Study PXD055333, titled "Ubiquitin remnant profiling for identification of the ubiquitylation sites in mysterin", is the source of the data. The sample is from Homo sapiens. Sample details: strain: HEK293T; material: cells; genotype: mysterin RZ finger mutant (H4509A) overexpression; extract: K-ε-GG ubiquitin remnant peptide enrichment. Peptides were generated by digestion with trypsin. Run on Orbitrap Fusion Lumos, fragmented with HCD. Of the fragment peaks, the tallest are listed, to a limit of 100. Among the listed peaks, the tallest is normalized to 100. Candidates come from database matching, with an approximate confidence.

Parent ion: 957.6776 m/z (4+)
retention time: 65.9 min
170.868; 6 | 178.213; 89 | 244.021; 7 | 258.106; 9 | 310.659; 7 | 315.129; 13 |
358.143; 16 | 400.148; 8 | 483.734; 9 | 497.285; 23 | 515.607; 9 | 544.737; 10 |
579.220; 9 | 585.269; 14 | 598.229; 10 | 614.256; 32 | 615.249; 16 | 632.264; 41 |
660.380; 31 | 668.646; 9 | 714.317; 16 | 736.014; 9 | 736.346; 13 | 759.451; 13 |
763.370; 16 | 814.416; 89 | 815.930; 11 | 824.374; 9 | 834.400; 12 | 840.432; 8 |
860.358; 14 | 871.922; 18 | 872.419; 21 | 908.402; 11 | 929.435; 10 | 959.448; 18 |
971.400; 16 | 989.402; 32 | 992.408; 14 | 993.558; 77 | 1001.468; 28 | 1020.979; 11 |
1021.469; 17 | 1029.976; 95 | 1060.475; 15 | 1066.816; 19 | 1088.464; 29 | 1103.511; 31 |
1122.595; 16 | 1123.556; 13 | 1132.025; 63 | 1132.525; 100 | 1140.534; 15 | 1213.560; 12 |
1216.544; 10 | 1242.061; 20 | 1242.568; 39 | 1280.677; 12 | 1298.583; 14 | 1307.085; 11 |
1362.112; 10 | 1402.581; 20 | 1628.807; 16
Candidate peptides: {"QGSGSSQPMEVQEGYGFGSGDDPYSSAEPHVSGVK[GG]R": "99%"}
Precursor error: +1.2 ppm
Backbone bonds with an ion: 19 of 35
Protein's organism: Homo sapiens
Fragment ions:
y5	660.380
y6	759.451
y8	993.558
y8^2+	497.285
y9	1122.595
y11	1280.677
y14^2+	814.416
y15^2+	871.922
y16^2+	929.435
y18^2+	1001.468
y19^2+	1029.976
y20^2+	1103.511
y20^3+	736.014
y21^2+	1132.025
y22^2+	1213.560
y23^2+	1242.061
b7	632.264
b9	860.358
b10	989.402
b11	1088.464
b12	1216.544
b14	1402.581
y19-H2O^2+	1020.979
y19-NH3^2+	1021.469
y25-NH3^2+	1362.112
b5-NH3	400.148
b7-H2O	614.256
b7-NH3	615.249
b10-H2O	971.400
a11	1060.475
internal QEG	315.129
internal PME	358.143
internal PMEVQ	585.269
internal PMEVQE	714.317
y20^3+ iso1	736.346
y15^2+ iso1	872.419
y21^2+ iso1	1132.525
y23^2+ iso1	1242.568